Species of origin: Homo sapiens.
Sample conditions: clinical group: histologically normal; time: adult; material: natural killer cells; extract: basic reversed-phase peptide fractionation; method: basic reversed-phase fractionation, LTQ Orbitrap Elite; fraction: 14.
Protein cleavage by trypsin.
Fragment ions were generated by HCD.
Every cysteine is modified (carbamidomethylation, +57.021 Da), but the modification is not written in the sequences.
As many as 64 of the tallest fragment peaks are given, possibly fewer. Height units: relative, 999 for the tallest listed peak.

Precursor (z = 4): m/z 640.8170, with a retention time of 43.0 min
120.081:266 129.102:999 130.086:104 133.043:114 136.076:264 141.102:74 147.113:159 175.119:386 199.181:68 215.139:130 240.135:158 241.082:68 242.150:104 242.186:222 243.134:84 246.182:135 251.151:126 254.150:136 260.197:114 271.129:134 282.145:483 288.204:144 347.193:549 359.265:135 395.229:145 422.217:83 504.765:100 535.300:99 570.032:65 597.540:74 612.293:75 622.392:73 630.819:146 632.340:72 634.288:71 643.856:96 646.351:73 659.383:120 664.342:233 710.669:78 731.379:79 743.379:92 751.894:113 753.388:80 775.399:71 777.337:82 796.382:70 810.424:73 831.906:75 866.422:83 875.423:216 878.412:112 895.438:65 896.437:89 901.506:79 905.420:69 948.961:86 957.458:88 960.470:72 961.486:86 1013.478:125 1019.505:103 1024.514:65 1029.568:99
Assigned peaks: 120.081 = imm. F; 129.102 = a1; 130.086 = y1-NH3; 133.043 = imm. C(cam); 147.113 = y1; 422.217 = b3; 535.300 = b4; 643.856 = y10^2+; 659.383 = y5; 664.342 = b5; 743.379 = y12-NH3^2+; 751.894 = y12^2+; 831.906 = y13^2+; 866.422 = y14-H2O^2+; 875.423 = y14^2+; 901.506 = y7; 948.961 = y15^2+; 1013.478 = y16^2+; 1029.568 = y8
Candidates:
* (carb)-IQHLEFSCSEKEQEIERLNK: confident, 99%
Mods: carbamylation on the N-terminus
Chemical formula: C108H174N32O38S
Calculated mass: 2559.2388 Da
Precursor error: +0.1 ppm
Bonds covered: 11 of 19
Protein match: Voltage-gated hydrogen channel 1 (HVCN1, Q96D96)
Taxon: Homo sapiens
Measured neutral mass: 2559.239 Da